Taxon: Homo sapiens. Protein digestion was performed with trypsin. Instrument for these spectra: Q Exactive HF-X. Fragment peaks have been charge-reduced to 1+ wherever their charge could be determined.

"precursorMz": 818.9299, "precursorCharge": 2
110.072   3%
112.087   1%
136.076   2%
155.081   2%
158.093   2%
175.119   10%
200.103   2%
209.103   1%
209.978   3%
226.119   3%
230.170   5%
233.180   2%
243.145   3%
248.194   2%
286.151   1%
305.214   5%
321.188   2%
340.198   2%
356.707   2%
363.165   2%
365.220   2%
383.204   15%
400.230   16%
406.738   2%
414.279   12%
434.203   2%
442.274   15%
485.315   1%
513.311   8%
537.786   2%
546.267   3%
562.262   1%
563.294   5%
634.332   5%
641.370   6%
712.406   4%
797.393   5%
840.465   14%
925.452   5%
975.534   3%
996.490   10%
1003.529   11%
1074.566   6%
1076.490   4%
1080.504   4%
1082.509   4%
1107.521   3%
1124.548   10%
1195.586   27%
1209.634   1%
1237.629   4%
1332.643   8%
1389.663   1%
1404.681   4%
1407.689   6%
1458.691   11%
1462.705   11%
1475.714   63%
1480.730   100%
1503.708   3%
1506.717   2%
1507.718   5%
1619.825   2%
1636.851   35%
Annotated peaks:
* 175.119 = y1
* 400.230 = y4
* 563.294 = y5
* 634.332 = y6
* 797.393 = y7
* 925.452 = y8
* 996.490 = y9
* 1124.548 = y10
* 1195.586 = y11
* 442.274 = b1
* 513.311 = b2
* 641.370 = b3
* 712.406 = b4
* 840.465 = b5
* 1003.529 = b6
* 1074.566 = b7
* 537.786 = b7++
* 1237.629 = b8
* 158.093 = y1-NH3
* 286.151 = y3-NH3
* 383.204 = y4-NH3
* 546.267 = y5-NH3
* 1107.521 = y10-NH3
* 414.279 = a1
* 485.315 = a2
* 975.534 = a6
* 1209.634 = a8
* 1636.851 = prec
* 226.119 = internal-PGA
* 363.165 = internal-AQY
* 434.203 = internal-AQYA
* 110.072 = imm H
* 112.087 = imm R-NH3
* 136.076 = imm Y
* 305.214 = whole tag
Interpretation: (tmtpro)-HAQAQYAYPGAR [99%]
Bonds covered: 9 of 11 | Protein's organism: Homo sapiens | Precursor neutral mass: 1635.845 Da | Order taken from the database: P9-A11